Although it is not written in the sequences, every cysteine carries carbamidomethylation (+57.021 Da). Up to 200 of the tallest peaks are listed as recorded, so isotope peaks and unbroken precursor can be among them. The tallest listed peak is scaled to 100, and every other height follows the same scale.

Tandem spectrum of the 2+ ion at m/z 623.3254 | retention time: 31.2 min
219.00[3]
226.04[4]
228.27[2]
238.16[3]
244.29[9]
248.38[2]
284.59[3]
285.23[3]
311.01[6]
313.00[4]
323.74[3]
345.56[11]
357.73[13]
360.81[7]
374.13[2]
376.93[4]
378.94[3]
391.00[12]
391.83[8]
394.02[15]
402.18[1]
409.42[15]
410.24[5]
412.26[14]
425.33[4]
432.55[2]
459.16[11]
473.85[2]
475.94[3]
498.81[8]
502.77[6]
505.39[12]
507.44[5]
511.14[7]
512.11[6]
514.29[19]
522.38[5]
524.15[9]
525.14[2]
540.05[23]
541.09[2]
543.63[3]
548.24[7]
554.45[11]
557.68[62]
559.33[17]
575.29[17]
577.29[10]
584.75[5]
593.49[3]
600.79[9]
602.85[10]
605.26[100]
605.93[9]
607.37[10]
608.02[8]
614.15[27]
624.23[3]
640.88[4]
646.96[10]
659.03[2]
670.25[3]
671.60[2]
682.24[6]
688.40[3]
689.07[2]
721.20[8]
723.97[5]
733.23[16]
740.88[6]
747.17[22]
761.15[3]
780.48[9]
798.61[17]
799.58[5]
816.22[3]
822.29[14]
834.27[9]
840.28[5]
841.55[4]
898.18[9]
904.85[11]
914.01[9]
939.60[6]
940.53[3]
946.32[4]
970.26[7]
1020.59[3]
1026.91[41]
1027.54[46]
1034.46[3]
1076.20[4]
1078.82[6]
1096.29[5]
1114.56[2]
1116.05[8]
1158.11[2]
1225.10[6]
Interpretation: QVIASNGEDLSI - 90%
Elemental formula: C52H88N14O21 | Error: +9.1 ppm | Explained intensity: 14% | Bond coverage: 6 of 11 | From protein: 6-phospho-beta-glucosidase (C8U37_104112, A0A2T5INR2) | Taxon: Trichococcus patagoniensis | Neutral mass: 1244.636 Da | Residues whose order the peaks leave open: Q1-V2, I3-A4, N6-G7, E8-L10
Matched peaks: [(219.00, "y2"), (747.17, "y7"), (834.27, "y8"), (228.27, "b2"), (412.26, "b4"), (670.25, "b7"), (1027.54, "b10"), (1114.56, "b11"), (614.15, "precursor-H2O²⁺")]

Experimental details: Material from Trichococcus patagoniensis was analysed. Conditions of this sample: strain: DSM 18806T; material: cells; treatment: growth at 30 °C; extract: French press lysate, in-gel tryptic digest; fraction: gel slice b. Digestion: trypsin. The peptide ions were fragmented by CID; the mass spectrometer was LTQ Orbitrap. Fragment m/z values are accurate only to about 0.5.